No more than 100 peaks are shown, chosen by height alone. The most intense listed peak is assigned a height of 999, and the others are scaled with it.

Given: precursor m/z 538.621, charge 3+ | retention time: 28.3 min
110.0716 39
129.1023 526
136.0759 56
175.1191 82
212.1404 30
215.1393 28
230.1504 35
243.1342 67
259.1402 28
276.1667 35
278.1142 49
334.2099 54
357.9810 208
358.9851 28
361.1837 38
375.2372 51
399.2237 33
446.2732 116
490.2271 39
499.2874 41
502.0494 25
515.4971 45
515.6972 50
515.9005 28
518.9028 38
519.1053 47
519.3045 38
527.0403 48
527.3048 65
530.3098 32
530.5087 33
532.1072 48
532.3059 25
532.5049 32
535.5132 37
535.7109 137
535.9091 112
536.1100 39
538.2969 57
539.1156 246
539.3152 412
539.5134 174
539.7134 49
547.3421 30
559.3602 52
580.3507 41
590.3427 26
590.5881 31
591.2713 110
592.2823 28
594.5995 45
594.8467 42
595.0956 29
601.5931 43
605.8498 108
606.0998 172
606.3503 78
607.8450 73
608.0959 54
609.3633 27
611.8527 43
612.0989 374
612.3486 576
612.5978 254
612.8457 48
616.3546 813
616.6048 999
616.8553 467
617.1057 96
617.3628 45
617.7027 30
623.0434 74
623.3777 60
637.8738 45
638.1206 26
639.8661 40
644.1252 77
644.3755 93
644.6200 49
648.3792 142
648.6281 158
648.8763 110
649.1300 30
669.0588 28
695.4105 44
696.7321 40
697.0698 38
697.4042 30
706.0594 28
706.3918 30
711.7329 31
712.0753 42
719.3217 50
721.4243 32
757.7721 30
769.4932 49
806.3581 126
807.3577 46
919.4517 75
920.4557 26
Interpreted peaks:
361.1837,y3 +ARD
490.2271,y4 +E
591.2713,y5 +T
719.3217,y6 +Q
806.3581,y7 +S
919.4517,y8 +L
243.1342,b2 +LE
499.2874,b4 +KQ
695.4105,b6 +PV
215.1393,a2
807.3577,y7+i
920.4557,y8+i
What it could be:
* LEKQPVLSQTEARD: fairly high
Elemental formula: C68H116N20O25
Explained intensity: 7%
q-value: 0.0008
Protein's organism: Homo sapiens
Stretches of unproven order: L1-E2, K3-Q4, P5-V6, A12-D14

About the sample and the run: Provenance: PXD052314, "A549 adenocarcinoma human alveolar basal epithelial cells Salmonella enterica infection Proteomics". Species listed for the study: Escherichia coli and Homo sapiens. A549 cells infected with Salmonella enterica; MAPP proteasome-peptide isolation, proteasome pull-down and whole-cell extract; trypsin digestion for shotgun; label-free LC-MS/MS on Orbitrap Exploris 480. Sample conditions: strain: A549; material: cells. Enzyme field: none; sample not digested. The instrument in this experiment was Orbitrap Exploris 480; ions were fragmented by HCD.